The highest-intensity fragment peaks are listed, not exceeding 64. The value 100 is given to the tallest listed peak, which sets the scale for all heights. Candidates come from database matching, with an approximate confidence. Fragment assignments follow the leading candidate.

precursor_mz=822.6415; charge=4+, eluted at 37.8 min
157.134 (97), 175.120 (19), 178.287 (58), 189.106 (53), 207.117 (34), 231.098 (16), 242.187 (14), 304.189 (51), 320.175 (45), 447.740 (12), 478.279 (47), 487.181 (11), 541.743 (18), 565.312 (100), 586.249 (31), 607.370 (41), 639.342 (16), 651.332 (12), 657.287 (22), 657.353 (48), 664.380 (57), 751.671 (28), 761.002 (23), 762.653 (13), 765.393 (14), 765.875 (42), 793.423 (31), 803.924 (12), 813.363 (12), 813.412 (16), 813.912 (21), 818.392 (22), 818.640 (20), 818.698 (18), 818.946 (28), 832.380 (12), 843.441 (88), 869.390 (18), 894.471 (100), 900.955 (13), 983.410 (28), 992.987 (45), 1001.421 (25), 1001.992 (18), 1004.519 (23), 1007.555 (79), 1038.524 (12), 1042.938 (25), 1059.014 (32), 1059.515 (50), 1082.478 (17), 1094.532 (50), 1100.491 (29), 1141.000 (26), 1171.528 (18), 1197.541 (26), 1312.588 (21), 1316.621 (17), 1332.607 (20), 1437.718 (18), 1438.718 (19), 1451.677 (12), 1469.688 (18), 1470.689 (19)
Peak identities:
  175.120 y1
  231.098 int ET
  447.740 y8++
  478.279 y4
  487.181 b5
  565.312 y5
  586.249 b6
  657.287 b7
  664.380 y6
  793.423 y7
  818.392 prec-NH3++++
  818.640 prec-NH3++++ isotope
  843.441 y15++
  894.471 y8
  900.955 y16++
  983.410 b11-H2O
  992.987 y17-H2O++
  1001.421 b11
  1001.992 y17++
  1007.555 y9
  1042.938 b20++
  1059.014 y18++
  1059.515 y18++ isotope
  1082.478 b12-H2O
  1094.532 y19++
  1100.491 b12
  1141.000 b22++
  1171.528 b13
  1197.541 b23++
  1312.588 b25++
Ranking:
1. GDGEQVAGGETVANW[Oxidation]DPHTM[Oxidation]PVITEVSGFVR | 85%
Mods: oxidation on W15 and oxidation on M20
Monoisotopic mass: 3286.5201 Da
Matched intensity: 54%
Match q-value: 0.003
Species: Escherichia coli
Measured neutral mass: 3286.537 Da

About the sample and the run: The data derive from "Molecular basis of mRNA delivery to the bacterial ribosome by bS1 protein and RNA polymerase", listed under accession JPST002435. The sample was taken from Escherichia coli. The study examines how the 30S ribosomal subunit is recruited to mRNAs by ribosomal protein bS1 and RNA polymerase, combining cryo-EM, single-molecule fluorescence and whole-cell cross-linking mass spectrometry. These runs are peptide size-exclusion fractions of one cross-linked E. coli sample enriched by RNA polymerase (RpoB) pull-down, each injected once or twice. Experimental condition: fraction: peptide SEC fraction 6. enzyme=trypsin. Spectra from Orbitrap Fusion Lumos, fragmentation method HCD.